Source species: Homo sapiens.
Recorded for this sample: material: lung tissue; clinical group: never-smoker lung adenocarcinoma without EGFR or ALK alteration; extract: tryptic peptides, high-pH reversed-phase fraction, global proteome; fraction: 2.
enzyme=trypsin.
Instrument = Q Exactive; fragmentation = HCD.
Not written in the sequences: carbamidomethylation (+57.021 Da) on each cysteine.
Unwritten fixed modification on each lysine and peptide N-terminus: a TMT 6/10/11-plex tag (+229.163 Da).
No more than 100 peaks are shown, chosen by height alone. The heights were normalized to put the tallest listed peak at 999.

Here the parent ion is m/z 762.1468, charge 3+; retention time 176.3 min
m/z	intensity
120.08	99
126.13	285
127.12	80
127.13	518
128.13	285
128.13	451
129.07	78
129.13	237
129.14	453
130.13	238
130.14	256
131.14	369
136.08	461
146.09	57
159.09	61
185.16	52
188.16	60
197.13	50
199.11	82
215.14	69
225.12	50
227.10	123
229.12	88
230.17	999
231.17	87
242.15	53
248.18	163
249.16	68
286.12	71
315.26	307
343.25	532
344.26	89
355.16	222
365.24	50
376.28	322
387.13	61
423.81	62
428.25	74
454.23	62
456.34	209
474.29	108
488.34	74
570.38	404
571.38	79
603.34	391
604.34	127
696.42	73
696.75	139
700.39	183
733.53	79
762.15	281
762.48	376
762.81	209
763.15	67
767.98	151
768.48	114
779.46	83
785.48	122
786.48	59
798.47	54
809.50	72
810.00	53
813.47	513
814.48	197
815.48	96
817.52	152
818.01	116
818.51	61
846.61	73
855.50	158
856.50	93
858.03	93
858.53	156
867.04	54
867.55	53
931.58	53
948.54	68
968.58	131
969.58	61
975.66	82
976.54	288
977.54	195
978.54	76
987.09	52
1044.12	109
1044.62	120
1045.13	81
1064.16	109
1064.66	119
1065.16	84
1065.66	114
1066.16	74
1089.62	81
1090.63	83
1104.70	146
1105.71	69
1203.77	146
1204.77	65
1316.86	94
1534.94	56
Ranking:
  IINPMGLLVEELKK (high)
Formula: C97[13C]12H189N20[15N]3O26S
Precursor mass error: -1.0 ppm
Share of listed intensity explained: 57%
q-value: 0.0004
From protein: Large ribosomal subunit protein mL44 (MRPL44, Q9H9J2)
Neutral mass: 2283.419 Da
Order taken from the database: none
Assignments: 376.28 -> y1+ | 733.53 -> y2+ | 846.61 -> y3+ | 423.81 -> y3++ | 975.66 -> y4+ | 488.34 -> y4++ | 1104.70 -> y5+ | 1203.77 -> y6+ | 1316.86 -> y7+ | 809.50 -> y10++ | 858.03 -> y11++ | 343.25 -> b1+ | 456.34 -> b2+ | 570.38 -> b3+ | 798.47 -> b5+ | 855.50 -> b6+ | 968.58 -> b7+ | 315.26 -> a1+ | 762.15 -> parent+++ | 286.12 -> int. PMG | 230.17 -> cleaved tag | 126.13 -> reporter | 127.12 -> reporter | 127.13 -> reporter | 128.13 -> reporter | 128.13 -> reporter | 129.13 -> reporter | 129.14 -> reporter | 130.13 -> reporter | 130.14 -> reporter | 131.14 -> reporter | 231.17 -> cleaved tag isotope | 344.26 -> b1+ isotope | 571.38 -> b3+ isotope | 762.48 -> parent+++ isotope | 762.81 -> parent+++ 2nd isotope | 763.15 -> parent+++ 3rd isotope | 810.00 -> y10++ isotope | 856.50 -> b6+ isotope | 858.53 -> y11++ isotope | 969.58 -> b7+ isotope | 1105.71 -> y5+ isotope | 1204.77 -> y6+ isotope